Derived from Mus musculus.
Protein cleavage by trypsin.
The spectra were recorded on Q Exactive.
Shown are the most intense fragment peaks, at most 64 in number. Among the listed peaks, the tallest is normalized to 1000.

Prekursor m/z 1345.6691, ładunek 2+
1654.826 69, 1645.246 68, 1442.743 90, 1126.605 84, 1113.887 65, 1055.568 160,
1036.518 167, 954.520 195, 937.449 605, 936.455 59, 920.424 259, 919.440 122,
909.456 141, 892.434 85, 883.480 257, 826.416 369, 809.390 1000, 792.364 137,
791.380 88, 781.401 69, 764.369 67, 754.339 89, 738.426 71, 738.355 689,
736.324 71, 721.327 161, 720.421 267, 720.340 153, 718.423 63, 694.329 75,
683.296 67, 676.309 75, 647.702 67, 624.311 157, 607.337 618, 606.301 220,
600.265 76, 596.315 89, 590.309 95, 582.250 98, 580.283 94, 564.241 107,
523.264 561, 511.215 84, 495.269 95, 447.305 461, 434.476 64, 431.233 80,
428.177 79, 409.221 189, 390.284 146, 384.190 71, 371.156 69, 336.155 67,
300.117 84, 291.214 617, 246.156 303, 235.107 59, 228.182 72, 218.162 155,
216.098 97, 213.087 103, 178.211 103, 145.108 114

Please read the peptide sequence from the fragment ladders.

The neutral mass of the precursor (m/z 1345.6691, 2+) is 2689.324 Da.

y series, read from the C-terminus, beginning at water plus a proton (19.018):
y1 291.214: +272.196 = K(+144.10)
y2 390.284: +99.070 = V
y3 447.305: +57.021 = G
y4 607.337: +160.032 = C(+57.02)
y5 720.421: +113.084 = L/I
y6 883.480: +163.059 = Y
y7 954.520: +71.040 = A
y8 1055.568: +101.048 = T
y9 1126.605: +71.037 = A
y 1442.743: +316.138 = a gap that could be C(+57.02) + R
y 1654.826: +212.083 = a gap that could be D + P
Subtract the last y ion from the whole peptide (MH+): 1035.50 = an unresolved gap

b series from the N-terminal end, starting value H+ (1.007):
b1 246.156: +245.149 = T with the terminal +144.10
b2 409.221: +163.065 = Y
b3 523.264: +114.043 = N
b4 624.311: +101.047 = T
b5 738.355: +114.044 = N
b6 809.390: +71.035 = A
b7 937.449: +128.059 = Q
b8 1036.518: +99.069 = V

Sequence with mass gaps: [iTRAQ4plex]-TYNTNAQV<212.083><316.138>ATAYLC[Carbamidomethyl]GVK[iTRAQ4plex]. Leu and Ile weigh the same, so both are written L.

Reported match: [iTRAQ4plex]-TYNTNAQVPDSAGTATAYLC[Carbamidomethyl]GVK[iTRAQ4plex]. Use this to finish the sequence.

- PD: calculated 212.080, observed 212.083
- SAGT: calculated 316.138, observed 316.138
Peptide mass: 2689.326 Da (calculated).

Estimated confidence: confident
Peaks accounted for: 809.390 (b(6)), 738.355 (b(5)), 607.337 (y(4)), 291.214 (y(1)), 937.449 (b(7)), 523.264 (b(3)), 447.305 (y(3)), 246.156 (b(1)), 720.421 (y(5)), 920.424 (b(7)-NH3), 883.480 (y(6)), 606.301 (b(4)-H2O), 954.520 (y(7)), 409.221 (b(2)), 1036.518 (b(8)), 721.327 (b(5)-NH3), 1055.568 (y(8)), 624.311 (b(4)), 218.162 (a(1)), 720.340 (b(5)-H2O), 390.284 (y(2)), 909.456 (a(7)), 792.364 (b(6)-NH3), 919.440 (b(7)-H2O), 145.108 (cleaved tag), 213.087 (int(PD)), 216.098 (int(NT)), 590.309 (y(4)-NH3), 495.269 (a(3)), 1442.743 (y(13)), 596.315 (a(4)), 791.380 (b(6)-H2O), 300.117 (int(PDS)), 1126.605 (y(9)), 428.177 (int(PDSAG)), 1654.826 (y(15)), 781.401 (a(6)), 371.156 (int(PDSA)), 336.155 (int(TAY)), 235.107 (int(AY))